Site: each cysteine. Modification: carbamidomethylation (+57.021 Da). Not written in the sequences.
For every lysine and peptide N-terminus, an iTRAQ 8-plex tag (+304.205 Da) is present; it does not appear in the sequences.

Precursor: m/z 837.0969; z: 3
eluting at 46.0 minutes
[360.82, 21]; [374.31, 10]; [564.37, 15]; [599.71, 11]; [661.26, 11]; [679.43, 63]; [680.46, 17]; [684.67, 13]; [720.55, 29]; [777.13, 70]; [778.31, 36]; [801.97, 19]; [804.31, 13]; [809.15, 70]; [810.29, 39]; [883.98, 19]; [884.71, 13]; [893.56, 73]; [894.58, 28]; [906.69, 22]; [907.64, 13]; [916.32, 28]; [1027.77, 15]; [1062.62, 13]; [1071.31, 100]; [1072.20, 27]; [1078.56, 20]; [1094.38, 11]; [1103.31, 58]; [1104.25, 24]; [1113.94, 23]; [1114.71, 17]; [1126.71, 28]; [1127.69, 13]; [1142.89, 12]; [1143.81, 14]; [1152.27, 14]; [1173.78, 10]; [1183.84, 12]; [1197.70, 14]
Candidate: STADVDGGASM[Oxidation]AGYADLKR, confident, 99%
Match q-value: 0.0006
Neutral mass: 2508.269 Da
Stretches of unproven order: S1-A3, V5-D6, G7-A9, S10-M11, G13-Y14, A15-D16, L17-R19
Peaks accounted for: b6 at 893.56; y13^2 at 809.15; b4 at 679.43; y3 at 720.55; b6 13C at 894.58; y7 at 1126.71; y15^2 at 916.32; y5 at 906.69; y3^2 at 360.82; b9 at 1078.56; b4 13C at 680.46; b3 at 564.37; y8 at 1197.70; y5 13C at 907.64; y7 13C at 1127.69

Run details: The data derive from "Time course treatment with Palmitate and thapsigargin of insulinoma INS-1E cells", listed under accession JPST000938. Organism of origin: Rattus rattus. The sample: material: INS-1E insulinoma cells; strain: INS-1E. Digestion was done with trypsin. The fragmentation method was CID, and the measurements were made on LTQ Orbitrap Velos. Fragment masses are of low resolution, good to about 0.5 m/z.